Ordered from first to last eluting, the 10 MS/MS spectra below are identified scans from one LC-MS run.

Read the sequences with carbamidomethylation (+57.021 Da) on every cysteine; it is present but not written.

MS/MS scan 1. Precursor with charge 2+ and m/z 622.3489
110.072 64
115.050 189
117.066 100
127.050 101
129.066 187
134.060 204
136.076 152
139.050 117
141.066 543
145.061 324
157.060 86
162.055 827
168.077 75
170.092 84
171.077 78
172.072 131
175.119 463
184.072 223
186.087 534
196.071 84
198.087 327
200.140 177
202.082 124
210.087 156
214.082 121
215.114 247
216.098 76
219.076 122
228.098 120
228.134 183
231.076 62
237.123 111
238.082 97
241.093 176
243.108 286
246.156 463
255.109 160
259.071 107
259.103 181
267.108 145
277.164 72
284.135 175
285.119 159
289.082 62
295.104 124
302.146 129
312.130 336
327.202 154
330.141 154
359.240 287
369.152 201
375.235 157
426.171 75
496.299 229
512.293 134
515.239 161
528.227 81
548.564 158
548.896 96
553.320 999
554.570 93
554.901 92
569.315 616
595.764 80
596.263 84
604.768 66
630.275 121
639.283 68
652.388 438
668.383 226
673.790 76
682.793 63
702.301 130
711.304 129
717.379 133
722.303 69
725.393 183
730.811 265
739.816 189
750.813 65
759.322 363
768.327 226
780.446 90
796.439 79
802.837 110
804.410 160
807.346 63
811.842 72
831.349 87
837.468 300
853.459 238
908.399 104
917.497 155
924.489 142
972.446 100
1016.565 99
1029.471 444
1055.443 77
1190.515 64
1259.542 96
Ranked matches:
* NIVISPGPGHPR	0.90
Mods: none
Chemical formula: C55H90N18O15
Identified fragments: 175.119: y1, 717.379: y7, 804.410: y8, 917.497: y9, 1016.565: y10, 228.134: b2, 327.202: b3, 200.140: a2, 110.072: Imm-H

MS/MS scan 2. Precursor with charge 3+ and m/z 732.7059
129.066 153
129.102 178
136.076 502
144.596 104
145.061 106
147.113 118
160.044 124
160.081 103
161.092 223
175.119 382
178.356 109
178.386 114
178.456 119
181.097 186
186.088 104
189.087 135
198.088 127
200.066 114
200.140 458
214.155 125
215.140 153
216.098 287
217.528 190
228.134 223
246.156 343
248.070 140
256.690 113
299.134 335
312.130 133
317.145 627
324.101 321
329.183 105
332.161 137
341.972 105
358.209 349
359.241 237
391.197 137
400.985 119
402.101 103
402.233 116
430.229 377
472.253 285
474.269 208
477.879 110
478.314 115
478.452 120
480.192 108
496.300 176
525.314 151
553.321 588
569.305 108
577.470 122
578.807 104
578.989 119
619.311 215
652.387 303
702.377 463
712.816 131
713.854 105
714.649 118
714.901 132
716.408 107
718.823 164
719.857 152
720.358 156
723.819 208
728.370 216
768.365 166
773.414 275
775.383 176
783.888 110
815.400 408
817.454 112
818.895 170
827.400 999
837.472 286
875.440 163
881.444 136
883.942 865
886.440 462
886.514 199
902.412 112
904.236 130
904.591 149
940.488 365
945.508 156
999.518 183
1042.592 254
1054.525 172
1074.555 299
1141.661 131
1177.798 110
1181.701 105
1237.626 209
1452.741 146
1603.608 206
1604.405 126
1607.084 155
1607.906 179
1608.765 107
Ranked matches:
* TSQILSQTSNHIASGGAAGGPGGK	0.99
Mods: none
Chemical formula: C90H150N30O34
Identified fragments: 147.113: y1, 358.209: y4, 472.253: y6, 728.370: y10, 815.400: y11, 886.440: y12, 999.518: y13, 719.857: y17^2, 783.888: y18^2, 883.942: y20^2, 940.488: y21^2, 189.087: b2, 317.145: b3, 430.229: b4, 129.102: y1-H2O, 875.440: y20-NH3^2, 299.134: b3-H2O, 818.895: b17-NH3^2, 161.092: a2, 402.233: a4, 186.088: internal-GGA, 198.088: internal-ASG-H2O, 216.098: internal-ASG, 329.183: internal-SQI, 720.358: y17^2+i

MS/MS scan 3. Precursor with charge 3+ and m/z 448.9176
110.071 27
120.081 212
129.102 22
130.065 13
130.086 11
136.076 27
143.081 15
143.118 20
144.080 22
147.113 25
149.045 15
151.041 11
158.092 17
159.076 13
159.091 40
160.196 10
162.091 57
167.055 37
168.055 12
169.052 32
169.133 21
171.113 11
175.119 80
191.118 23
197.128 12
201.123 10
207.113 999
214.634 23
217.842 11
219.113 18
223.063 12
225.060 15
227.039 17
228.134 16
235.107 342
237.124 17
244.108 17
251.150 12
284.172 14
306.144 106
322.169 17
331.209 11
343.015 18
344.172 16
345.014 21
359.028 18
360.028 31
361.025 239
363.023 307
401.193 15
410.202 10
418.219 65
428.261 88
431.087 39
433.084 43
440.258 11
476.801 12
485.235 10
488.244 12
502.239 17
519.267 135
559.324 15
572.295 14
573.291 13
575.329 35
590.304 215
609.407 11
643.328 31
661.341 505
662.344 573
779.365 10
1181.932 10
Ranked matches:
* SAK(gg)AGLQFPVGR	0.90
Mods: a diglycine remnant of ubiquitin on K3
Chemical formula: C59H97N19O17
Identified fragments: 175.119: y1, 331.209: y3, 428.261: y4, 214.634: y4^2, 575.329: y5, 159.076: b2, 158.092: y1-NH3, 120.081: Imm-F
Probably co-isolated: SFAATGWR (2+, m/z 448.22): 235.107: b2, 306.144: b3, 418.219: y3, 519.267: y4, 590.304: y5, 661.341: y6

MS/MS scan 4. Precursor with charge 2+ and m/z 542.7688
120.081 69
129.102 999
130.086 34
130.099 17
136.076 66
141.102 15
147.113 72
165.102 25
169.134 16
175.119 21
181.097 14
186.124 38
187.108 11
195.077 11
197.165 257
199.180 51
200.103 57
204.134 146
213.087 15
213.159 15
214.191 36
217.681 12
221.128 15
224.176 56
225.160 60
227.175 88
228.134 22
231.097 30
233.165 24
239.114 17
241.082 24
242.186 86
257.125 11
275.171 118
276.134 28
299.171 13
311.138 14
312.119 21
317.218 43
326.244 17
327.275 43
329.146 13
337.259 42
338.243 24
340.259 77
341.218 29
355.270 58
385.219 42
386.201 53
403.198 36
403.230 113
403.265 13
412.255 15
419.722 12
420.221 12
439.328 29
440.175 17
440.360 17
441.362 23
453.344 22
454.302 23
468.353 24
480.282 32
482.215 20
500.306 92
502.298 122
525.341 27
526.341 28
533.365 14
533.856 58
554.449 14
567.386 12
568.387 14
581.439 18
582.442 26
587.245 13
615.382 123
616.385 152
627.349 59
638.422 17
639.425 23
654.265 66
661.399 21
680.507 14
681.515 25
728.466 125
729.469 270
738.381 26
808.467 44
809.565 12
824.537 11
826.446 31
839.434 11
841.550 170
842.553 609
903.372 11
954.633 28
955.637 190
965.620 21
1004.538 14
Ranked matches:
* EEAQFYLGK	0.90
Mods: none
Chemical formula: C50H73N11O16
Identified fragments: 147.113: y1, 204.134: y2, 317.218: y3, 480.282: y4, 627.349: y5, 826.446: y7, 129.102: y1-H2O, 130.086: y1-NH3, 186.124: y2-H2O, 187.108: y2-NH3, 738.381: y6-NH3, 241.082: b2-H2O, 312.119: b3-H2O, 440.175: b4-H2O, 587.245: b5-H2O, 231.097: a2, 120.081: Imm-F, 136.076: Imm-Y
Probably co-isolated: KIILLVQAGK (2+, m/z 541.87): 242.186: b2, 275.171: y3, 355.270: b3, 403.230: y4, 468.353: b4, 502.298: y5, 581.439: b5, 615.382: y6, 680.507: b6, 728.466: y7, 841.550: y8, 954.633: y9

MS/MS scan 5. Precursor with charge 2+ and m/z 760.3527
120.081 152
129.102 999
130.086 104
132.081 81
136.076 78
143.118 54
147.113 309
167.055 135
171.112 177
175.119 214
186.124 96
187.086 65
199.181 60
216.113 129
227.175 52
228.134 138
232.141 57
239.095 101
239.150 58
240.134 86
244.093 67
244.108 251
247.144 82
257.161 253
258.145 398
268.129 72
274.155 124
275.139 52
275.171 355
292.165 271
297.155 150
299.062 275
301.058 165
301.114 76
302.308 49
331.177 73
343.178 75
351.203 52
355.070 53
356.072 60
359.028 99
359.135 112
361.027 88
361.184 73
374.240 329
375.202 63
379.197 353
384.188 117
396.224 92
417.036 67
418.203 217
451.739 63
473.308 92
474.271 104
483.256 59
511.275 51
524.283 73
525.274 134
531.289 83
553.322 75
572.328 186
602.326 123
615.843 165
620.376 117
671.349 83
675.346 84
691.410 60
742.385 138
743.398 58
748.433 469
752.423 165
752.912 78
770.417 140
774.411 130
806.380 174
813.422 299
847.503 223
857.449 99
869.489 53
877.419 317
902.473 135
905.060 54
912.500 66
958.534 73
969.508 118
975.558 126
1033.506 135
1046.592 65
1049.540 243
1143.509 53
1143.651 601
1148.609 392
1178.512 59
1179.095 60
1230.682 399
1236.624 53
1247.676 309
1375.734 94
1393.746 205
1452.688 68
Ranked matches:
* GWDQGVAGM(ox)AIGGER	0.90
Mods: oxidation on M9
Chemical formula: C63H98N20O22S
Identified fragments: 175.119: y1, 361.184: y3, 418.203: y4, 531.289: y5, 602.326: y6, 806.380: y8, 877.419: y9, 1033.506: y11, 244.108: b2, 359.135: b3, 742.385: y8-CH4SO, 813.422: y9-CH4SO, 969.508: y11-CH4SO, 216.113: a2

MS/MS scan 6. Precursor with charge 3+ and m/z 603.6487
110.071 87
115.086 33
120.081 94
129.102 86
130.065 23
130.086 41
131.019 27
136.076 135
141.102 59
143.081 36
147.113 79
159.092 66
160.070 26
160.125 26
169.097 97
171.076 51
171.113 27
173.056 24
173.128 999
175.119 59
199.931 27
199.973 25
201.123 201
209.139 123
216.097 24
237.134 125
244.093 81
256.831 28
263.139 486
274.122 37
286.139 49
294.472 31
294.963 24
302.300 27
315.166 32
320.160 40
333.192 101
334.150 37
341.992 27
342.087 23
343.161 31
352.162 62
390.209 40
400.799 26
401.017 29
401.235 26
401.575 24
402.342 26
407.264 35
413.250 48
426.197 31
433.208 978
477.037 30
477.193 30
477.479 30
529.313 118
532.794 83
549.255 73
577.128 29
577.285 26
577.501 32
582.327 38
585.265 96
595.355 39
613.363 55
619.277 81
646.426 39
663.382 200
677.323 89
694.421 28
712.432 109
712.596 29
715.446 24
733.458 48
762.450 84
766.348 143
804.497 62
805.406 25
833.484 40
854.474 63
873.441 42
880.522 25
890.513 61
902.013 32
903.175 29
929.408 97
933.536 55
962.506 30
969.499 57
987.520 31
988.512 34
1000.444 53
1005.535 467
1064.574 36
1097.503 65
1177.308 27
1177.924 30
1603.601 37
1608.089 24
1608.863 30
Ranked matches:
* K(gg)AVVTVPAYFNDSQR	0.90
Mods: a diglycine remnant of ubiquitin on K1
Chemical formula: C80H125N23O25
Identified fragments: 175.119: y1, 390.209: y3, 619.277: y5, 766.348: y6, 929.408: y7, 1000.444: y8, 1097.503: y9, 549.255: y9^2, 413.250: b3, 613.363: b5, 712.432: b6, 880.522: b8, 595.355: b5-H2O, 694.421: b6-H2O, 120.081: Imm-F, 136.076: Imm-Y

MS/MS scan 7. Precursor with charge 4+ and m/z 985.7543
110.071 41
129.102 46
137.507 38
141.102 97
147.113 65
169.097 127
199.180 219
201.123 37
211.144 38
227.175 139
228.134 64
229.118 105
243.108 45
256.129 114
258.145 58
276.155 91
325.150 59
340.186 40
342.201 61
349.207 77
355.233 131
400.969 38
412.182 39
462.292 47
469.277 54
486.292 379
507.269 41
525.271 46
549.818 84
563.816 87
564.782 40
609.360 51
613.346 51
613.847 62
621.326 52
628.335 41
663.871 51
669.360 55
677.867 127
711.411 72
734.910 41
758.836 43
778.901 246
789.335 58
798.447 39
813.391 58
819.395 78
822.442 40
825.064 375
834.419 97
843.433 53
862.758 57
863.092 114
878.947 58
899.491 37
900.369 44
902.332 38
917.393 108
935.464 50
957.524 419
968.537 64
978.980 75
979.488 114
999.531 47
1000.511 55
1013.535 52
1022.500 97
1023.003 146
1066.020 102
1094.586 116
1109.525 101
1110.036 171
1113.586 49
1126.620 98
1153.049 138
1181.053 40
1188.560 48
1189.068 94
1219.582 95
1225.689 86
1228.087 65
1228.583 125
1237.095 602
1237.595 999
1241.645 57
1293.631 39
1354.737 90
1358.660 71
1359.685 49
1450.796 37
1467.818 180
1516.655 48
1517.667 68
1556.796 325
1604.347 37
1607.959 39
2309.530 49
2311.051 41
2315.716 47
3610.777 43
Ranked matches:
* LIQNK(gg)STGGLVELPASSSSSNAQPTTYHPSSSLPIEK	0.99
Mods: a diglycine remnant of ubiquitin on K5
Chemical formula: C169H275N47O61
Identified fragments: 147.113: y1, 276.155: y2, 486.292: y4, 957.524: y9, 1094.586: y10, 1556.796: y14, 778.901: y14^2, 935.464: y17^2, 978.980: y18^2, 1022.500: y19^2, 1066.020: y20^2, 1109.525: y21^2, 1153.049: y22^2, 1188.560: y23^2, 1237.095: y24^2, 825.064: y24^3, 1293.631: y25^2, 862.758: y25^3, 227.175: b2, 355.233: b3, 469.277: b4, 711.411: b5, 798.447: b6, 899.491: b7, 1013.535: b9, 507.269: b9^2, 1126.620: b10, 563.816: b10^2, 1225.689: b11, 613.346: b11^2, 1354.737: b12, 677.867: b12^2, 1467.818: b13, 129.102: y1-H2O, 258.145: y2-H2O, 843.433: y8-NH3, 834.419: y15-NH3^2, 1228.087: y24-H2O^2, 1228.583: y24-NH3^2, 669.360: b12-NH3^2, 1450.796: b13-NH3, 199.180: a2, 141.102: internal-PA-CO, 169.097: internal-PA, 201.123: internal-SL, 211.144: internal-LP, 228.134: internal-GGL, 229.118: internal-VE, 243.108: internal-QN, 256.129: internal-PAS, 340.186: internal-ELP, 342.201: internal-LVE, 110.071: Imm-H, 613.847: b11^2+i, 863.092: y25^3+i, 979.488: y18^2+i, 1023.003: y19^2+i, 1189.068: y23^2+i, 1237.595: y24^2+i

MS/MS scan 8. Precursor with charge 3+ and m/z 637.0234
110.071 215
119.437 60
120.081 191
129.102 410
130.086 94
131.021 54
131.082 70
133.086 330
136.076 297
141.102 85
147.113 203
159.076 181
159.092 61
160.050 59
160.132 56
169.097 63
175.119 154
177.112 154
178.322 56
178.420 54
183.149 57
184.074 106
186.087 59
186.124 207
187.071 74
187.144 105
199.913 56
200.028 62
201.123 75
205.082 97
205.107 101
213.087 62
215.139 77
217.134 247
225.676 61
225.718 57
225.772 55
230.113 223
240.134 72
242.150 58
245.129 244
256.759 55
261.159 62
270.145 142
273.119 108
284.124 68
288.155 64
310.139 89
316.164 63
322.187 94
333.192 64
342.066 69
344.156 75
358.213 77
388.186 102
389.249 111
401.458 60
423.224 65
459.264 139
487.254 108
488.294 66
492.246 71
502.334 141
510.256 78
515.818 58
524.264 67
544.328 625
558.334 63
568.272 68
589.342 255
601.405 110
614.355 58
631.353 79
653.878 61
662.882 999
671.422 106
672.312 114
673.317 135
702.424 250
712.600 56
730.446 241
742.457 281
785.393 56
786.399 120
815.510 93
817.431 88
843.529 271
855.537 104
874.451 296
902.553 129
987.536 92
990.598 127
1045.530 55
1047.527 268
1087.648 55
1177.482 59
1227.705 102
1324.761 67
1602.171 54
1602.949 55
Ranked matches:
* ASNAGALPPDLSLITK(gg)AR	0.99
Mods: a diglycine remnant of ubiquitin on K16
Chemical formula: C82H141N25O27
Identified fragments: 175.119: y1, 488.294: y3, 589.342: y4, 702.424: y5, 815.510: y6, 1227.705: y10, 614.355: y10^2, 1324.761: y11, 662.882: y11^2, 159.076: b2, 273.119: b3, 344.156: b4, 653.878: y11-H2O^2, 568.272: b7-NH3, 131.082: a2, 316.164: a4, 242.150: internal-GAL, 310.139: internal-PPD, 423.224: internal-LPPD, 510.256: internal-PPDLS

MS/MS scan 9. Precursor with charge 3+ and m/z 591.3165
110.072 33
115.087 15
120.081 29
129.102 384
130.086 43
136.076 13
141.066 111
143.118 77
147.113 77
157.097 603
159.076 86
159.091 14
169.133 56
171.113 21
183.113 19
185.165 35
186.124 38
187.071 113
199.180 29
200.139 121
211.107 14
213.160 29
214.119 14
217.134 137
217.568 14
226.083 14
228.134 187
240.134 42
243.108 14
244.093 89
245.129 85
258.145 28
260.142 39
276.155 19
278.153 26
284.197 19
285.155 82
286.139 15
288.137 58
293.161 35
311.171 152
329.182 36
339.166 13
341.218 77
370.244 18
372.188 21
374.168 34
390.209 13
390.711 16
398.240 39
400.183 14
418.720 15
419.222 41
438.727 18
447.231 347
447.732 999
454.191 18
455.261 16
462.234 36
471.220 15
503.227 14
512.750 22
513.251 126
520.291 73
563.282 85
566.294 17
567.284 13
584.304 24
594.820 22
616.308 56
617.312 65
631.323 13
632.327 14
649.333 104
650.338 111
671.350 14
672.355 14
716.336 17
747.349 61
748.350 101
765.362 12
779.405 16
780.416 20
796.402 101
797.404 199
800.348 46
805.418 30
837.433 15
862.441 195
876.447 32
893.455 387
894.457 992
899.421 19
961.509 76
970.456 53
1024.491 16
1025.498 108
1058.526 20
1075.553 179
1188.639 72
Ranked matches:
* ADGINLINVGK(gg)TWEK	0.99
Mods: a diglycine remnant of ubiquitin on K11
Chemical formula: C78H126N22O25
Identified fragments: 147.113: y1, 276.155: y2, 462.234: y3, 563.282: y4, 805.418: y5, 862.441: y6, 961.509: y7, 1075.553: y8, 1188.639: y9, 594.820: y9^2, 187.071: b2, 244.093: b3, 471.220: b5, 584.304: b6, 129.102: y1-H2O, 130.086: y1-NH3, 258.145: y2-H2O, 1058.526: y8-NH3, 226.083: b3-H2O, 339.166: b4-H2O, 454.191: b5-NH3, 566.294: b6-H2O, 159.076: a2, 159.091: Imm-W

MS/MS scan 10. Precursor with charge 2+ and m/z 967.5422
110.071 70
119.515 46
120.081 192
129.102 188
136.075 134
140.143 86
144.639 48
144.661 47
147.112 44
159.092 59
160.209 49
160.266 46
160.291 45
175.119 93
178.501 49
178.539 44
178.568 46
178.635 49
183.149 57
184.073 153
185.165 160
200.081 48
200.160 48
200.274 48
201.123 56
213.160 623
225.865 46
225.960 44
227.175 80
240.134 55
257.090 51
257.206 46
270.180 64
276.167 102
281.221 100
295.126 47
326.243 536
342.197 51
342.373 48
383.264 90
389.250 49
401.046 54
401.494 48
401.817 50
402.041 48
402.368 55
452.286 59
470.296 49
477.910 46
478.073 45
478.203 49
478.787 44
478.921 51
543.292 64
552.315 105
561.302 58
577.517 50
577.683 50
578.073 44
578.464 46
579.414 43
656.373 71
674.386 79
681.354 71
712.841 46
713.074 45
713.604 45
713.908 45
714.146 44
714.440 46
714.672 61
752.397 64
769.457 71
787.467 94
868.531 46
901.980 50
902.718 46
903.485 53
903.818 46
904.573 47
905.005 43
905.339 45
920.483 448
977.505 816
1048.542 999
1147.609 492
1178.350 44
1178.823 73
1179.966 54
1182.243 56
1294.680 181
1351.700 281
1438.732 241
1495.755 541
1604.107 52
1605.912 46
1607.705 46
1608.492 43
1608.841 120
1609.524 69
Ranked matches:
* VLLLGSGFVAGPAAEYITR	0.99
Mods: none
Chemical formula: C90H144N22O25
Identified fragments: 175.119: y1, 276.167: y2, 389.250: y3, 552.315: y4, 681.354: y5, 752.397: y6, 920.483: y8, 977.505: y9, 1048.542: y10, 1147.609: y11, 1294.680: y12, 1351.700: y13, 1438.732: y14, 1495.755: y15, 1608.841: y16, 213.160: b2, 326.243: b3, 787.467: b8, 769.457: b8-H2O, 868.531: b9-H2O, 185.165: a2, 227.175: internal-LL, 240.134: internal-PAA, 120.081: Imm-F, 136.075: Imm-Y

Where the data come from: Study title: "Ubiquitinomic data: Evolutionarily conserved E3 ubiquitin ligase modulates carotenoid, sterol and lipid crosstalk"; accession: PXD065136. The sample was prepared from Phaffia rhodozyma. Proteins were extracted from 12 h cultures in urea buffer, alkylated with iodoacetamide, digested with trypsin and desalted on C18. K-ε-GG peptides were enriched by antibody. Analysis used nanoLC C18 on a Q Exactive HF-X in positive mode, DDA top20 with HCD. Sample conditions: strain: CBS 6938; material: cells; time: 12 h culture; extract: K-ε-GG ubiquitin remnant peptide enrichment. Digested with trypsin. Precursors were fragmented using HCD; instrument: Q Exactive HF-X.